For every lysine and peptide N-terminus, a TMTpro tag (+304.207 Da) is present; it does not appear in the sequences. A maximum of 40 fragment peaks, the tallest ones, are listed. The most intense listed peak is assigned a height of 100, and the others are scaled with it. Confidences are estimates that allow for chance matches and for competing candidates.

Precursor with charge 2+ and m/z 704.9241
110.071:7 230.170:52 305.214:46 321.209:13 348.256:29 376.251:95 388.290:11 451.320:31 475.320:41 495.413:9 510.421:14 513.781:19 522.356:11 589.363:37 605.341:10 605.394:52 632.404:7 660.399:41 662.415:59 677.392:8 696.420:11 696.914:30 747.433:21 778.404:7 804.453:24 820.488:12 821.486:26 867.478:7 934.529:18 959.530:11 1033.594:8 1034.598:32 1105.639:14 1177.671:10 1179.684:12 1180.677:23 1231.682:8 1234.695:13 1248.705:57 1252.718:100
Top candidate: AVNASGPGK
Chance of being right: 99%
PTMs: only the fixed ones
Chemical formula: C49[13C]14H107N13[15N]4O18
Monoisotopic mass: 1407.8331 Da
Precursor mass error: +0.4 ppm
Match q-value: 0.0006
Neutral mass: 1407.834 Da
Labelled peaks: [(376.25, "b1"), (662.42, "y4"), (605.39, "y3"), (305.21, "whole tag"), (475.32, "b2"), (660.40, "b4"), (589.36, "b3"), (451.32, "y1"), (348.26, "a1"), (804.45, "b6"), (747.43, "b5"), (934.53, "y7"), (820.49, "y6"), (1033.59, "y8"), (632.40, "a4")]

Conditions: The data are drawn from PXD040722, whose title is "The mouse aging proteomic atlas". The sample was prepared from Mus musculus. Sample details: strain: C57BL/6J; genotype: wild type; mixed in run: ages 6, 15, 24 and 30 months. Digestion: trypsin. Acquired on Orbitrap Fusion Lumos.